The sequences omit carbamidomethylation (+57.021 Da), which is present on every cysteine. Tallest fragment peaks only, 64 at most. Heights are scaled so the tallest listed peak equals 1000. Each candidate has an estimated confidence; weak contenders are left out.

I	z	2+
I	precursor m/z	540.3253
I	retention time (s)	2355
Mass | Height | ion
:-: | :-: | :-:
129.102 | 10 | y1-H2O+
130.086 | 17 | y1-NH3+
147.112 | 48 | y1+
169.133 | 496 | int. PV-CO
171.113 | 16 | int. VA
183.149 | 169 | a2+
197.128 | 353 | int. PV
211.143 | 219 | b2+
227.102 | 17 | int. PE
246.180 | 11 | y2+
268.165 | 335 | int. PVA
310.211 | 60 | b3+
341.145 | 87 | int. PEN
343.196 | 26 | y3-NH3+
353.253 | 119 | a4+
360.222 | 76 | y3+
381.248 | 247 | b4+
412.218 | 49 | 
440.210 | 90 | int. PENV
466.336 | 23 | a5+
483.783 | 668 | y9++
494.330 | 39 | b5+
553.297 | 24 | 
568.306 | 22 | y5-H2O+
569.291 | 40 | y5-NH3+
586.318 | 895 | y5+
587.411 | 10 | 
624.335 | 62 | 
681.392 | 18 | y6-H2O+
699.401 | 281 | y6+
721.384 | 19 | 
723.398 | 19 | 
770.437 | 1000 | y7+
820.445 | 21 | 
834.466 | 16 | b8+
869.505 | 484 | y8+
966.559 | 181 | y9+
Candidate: IPVALPENVK, probability 99%
Precursor mass error: -2.4 ppm; Protein's organism: Homo sapiens; Neutral mass: 1078.636 Da

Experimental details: Organism(s): Homo sapiens. Protein cleavage by trypsin. Peptides were fragmented with HCD.